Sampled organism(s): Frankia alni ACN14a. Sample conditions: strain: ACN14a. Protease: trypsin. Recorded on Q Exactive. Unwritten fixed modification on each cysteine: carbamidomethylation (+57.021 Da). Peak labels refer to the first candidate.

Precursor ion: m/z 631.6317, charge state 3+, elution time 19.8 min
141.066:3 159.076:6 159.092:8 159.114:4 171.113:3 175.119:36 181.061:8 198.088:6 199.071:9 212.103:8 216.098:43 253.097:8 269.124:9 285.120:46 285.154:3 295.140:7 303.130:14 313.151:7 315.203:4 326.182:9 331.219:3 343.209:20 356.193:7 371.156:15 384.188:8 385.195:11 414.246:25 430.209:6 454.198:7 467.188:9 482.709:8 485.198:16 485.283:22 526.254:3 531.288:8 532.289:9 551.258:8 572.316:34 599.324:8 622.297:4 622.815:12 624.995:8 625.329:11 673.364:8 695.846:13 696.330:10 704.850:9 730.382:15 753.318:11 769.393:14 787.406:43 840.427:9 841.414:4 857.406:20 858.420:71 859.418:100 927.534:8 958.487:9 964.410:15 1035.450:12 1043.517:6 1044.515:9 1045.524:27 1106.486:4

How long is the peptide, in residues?
A total of 24 residues.

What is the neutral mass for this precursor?
Neutral mass: 1891.873 Da; formula: (m/z − 1.00728) × 3.

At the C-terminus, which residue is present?
R = arginine.

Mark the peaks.
175.119 y1+; 343.209 y3+; 414.246 y4+; 485.283 y5+; 572.316 y6+; 673.364 y7+; 730.382 y8+; 787.406 y9+; 1043.517 y13+; 704.850 y18++; 212.103 b3+; 313.151 b4+; 485.198 b6+; 753.318 b10+; 964.410 b13+; 1035.450 b14+; 1106.486 b15+; 326.182 y3-NH3+; 769.393 y9-H2O+; 840.427 y10-H2O+; 695.846 y18-H2O++; 696.330 y18-NH3++; 295.140 b4-H2O+; 467.188 b6-H2O+; 285.154 a4+; 141.066 TG-H2O internal; 159.076 TG internal; 198.088 GGT-H2O internal; 216.098 GGT internal; 269.124 PGGG internal; 303.130 GGTS internal; 371.156 PTGD internal

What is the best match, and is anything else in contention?
GGPTGDPGGGPGGAAGGTSAAPAR - 99%

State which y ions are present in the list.
y1, y3, y4, y5, y6, y7, y8, y9, y13 and y18.

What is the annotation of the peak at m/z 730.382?
The peak at m/z 730.382 is the ion y8+, which here means the last 8 residues (GTSAAPAR), charge 1+.